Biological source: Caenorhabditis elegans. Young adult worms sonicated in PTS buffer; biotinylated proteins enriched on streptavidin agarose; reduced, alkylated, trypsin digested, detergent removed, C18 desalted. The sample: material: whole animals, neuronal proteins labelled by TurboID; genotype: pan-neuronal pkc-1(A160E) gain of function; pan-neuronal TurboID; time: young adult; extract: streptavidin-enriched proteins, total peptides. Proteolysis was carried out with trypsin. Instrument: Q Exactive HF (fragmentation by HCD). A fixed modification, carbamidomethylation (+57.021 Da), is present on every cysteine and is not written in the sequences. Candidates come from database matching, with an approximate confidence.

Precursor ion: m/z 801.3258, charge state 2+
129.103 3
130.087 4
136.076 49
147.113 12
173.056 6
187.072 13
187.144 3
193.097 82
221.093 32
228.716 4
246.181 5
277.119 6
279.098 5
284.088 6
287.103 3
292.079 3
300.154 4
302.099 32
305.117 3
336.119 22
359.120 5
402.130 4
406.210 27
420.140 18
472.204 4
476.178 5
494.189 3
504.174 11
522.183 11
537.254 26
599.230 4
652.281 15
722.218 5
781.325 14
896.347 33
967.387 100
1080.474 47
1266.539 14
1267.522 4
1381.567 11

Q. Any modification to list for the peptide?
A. The answer is no.

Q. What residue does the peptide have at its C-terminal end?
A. Lysine, i.e. K.

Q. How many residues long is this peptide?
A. 14 residues.

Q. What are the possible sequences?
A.
  GYDGEIADEDMCVK 99%

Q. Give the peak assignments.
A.
mz,ion
129.103,y1-H2O
130.087,y1-NH3
136.076,imm(Y)
147.113,y1
173.056,internal DG
187.072,internal GE
193.097,a2
221.093,b2
246.181,y2
279.098,internal YD
284.088,internal DGE-H2O
292.079,internal MC
300.154,internal GEI
302.099,internal DGE
336.119,b3
406.210,y3
494.189,a5
504.174,b5-H2O
522.183,b5
537.254,y4
652.281,y5
781.325,y6
896.347,y7
967.387,y8
1080.474,y9
1266.539,y11
1381.567,y12

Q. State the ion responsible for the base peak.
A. m/z 967.387 represents y8, namely the last 8 residues (ADEDMCVK), charge 1+.

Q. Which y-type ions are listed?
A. y1, y2, y3, y4, y5, y6, y7, y8, y9, y11 and y12.

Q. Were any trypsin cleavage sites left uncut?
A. Zero missed sites.

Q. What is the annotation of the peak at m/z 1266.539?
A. m/z: 1266.539 | Ion: y11 | Description: the last 11 residues (GEIADEDMCVK), charge 1+